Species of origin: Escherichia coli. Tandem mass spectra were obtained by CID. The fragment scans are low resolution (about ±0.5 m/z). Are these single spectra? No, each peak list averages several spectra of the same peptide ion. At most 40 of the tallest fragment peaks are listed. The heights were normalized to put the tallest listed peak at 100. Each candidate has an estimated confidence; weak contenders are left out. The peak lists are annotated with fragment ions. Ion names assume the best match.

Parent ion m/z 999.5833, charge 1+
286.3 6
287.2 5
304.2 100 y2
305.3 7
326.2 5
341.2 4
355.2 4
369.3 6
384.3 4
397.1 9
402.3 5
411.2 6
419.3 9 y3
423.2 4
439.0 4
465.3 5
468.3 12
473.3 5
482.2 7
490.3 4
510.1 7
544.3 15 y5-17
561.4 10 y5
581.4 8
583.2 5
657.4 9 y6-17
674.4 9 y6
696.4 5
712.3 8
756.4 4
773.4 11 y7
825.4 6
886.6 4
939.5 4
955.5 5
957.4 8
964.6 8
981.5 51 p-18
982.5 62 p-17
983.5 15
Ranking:
  ILVIAADER (confidence 99%)
Mods: none
Molecular formula: C44H78N12O14
Matched intensity: 60%